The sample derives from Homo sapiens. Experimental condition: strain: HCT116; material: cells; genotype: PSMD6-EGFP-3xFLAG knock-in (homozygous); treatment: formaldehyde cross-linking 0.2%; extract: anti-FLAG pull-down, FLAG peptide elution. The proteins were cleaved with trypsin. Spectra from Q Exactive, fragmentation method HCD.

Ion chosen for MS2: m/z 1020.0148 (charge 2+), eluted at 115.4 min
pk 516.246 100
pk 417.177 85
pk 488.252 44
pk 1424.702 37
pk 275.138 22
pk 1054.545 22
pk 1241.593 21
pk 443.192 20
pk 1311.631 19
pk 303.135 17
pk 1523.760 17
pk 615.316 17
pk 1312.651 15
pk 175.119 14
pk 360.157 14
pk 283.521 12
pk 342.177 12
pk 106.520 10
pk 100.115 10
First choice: (+26.02)-FEGGVVIAADMLGSYGSLAR [toss-up]
Measured neutral mass: 2038.015 Da
Marked peaks:
pk 516.246 100 "b5"
pk 417.177 85 "b4"
pk 488.252 44 "a5"
pk 1424.702 37 "y14"
pk 275.138 22 "a2"
pk 1054.545 22 "y10"
pk 1241.593 21 "?"
pk 443.192 20 "?"
pk 1311.631 19 "y13"
pk 303.135 17 "b2"
pk 1523.760 17 "y15"
pk 615.316 17 "b6"
pk 1312.651 15 "?"
pk 175.119 14 "y1"
pk 360.157 14 "b3"
pk 283.521 12 "?"
pk 342.177 12 "?"
pk 106.520 10 "?"
pk 100.115 10 "?"